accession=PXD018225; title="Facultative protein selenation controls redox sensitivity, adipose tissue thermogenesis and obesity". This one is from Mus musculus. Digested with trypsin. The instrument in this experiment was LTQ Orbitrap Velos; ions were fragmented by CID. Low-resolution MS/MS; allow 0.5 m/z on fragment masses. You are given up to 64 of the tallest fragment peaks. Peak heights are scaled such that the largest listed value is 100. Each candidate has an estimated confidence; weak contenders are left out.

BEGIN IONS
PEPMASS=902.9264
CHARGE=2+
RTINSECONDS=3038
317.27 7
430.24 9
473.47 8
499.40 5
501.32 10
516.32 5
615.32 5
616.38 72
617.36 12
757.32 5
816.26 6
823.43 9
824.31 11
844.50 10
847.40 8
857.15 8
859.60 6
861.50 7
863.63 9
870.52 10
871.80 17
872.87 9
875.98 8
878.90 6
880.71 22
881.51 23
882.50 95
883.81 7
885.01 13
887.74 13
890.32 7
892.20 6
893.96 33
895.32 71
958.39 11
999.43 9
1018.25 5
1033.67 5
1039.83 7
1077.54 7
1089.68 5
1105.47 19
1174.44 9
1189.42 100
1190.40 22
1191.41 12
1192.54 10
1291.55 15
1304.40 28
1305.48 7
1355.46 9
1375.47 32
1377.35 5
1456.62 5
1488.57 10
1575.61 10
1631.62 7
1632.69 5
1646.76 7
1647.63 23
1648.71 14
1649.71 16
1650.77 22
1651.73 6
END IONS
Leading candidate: [TMT6plex]-SLADC[Nethylmaleimide]NFSYTSSR
Assignment confidence: 99%
Alternatives: none
PTMs: a TMT 6/10/11-plex tag on the N-terminus and N-ethylmaleimide on C5
Elemental formula: C74[13C]4H118N19[15N]O27S
Calculated mass: 1803.8301 Da
Mass error: +4.5 ppm
Intensity explained: 44%
Bond coverage: 10 of 12
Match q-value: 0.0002
From protein: Rapamycin-insensitive companion of mTOR (Rictor, Q6QI06)
Protein positions: 1312-1324
Precursor neutral mass: 1803.838 Da
Order not shown by the fragments: S11-R13
Peak annotations:
- y7+, 847.40
- y9+, 1189.42
- y10+, 1304.40
- y11+, 1375.47
- y12+, 1488.57
- b1+, 317.27
- b2+, 430.24
- b3+, 501.32
- b4+, 616.38
- b5+, 844.50
- b6+, 958.39
- b7+, 1105.47
- b8+, 1192.54
- b9+, 1355.46
- b10+, 1456.62
- b8-H2O+, 1174.44
- a5+, 816.26
- a7+, 1077.54
- p-H2O++, 893.96
- b4+ M+1, 617.36
- y9+ M+1, 1190.40
- y10+ M+1, 1305.48